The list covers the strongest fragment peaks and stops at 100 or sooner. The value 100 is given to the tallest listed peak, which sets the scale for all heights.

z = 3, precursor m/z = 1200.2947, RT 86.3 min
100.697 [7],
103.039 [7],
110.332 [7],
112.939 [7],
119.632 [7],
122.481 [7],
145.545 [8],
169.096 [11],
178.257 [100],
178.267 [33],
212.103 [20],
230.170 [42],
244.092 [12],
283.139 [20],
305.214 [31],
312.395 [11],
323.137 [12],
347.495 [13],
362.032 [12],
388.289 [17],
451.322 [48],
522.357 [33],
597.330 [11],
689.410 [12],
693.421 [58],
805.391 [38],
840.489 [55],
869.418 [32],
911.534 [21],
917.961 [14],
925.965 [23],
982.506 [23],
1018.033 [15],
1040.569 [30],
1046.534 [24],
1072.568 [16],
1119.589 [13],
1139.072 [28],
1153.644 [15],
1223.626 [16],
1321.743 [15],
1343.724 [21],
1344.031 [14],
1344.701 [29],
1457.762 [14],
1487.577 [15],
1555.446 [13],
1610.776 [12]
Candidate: EESGK(tmtpro)MQGTLEDQIISANPLLEAFGNAK(tmtpro), probable
Elemental formula: C144[13C]14H258N36[15N]4O52S
Theoretical neutral mass: 3597.8846 Da
Share of listed intensity explained: 48%
Backbone bonds with an ion: 11 of 27
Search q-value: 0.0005
Organism: Mus musculus
Order taken from the database: E1-D12, S16-L20, G25-N26
Matched peaks: int. NP = 212.103 | int. DQ = 244.092 | int. ANP = 283.139 | whole tag = 305.214 | y1 = 451.322 | y2 = 522.357 | y4 = 693.421 | b12²⁺ = 805.391 | y5 = 840.489 | b13²⁺ = 869.418 | y6 = 911.534 | b14²⁺ = 925.965 | b15²⁺ = 982.506 | y7 = 1040.569 | y8 = 1153.644 | b20²⁺ = 1223.626 | b22²⁺ = 1344.701

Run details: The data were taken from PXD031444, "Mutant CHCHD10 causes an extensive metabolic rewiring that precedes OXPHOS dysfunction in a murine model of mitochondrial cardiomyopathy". The sample was obtained from Mus musculus. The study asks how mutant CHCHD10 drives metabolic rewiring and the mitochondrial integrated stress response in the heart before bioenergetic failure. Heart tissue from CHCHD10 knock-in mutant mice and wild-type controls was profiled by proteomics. The sample: material: heart. The digesting enzyme was trypsin. Instrument used: Orbitrap Fusion Lumos. Fragmentation used: HCD.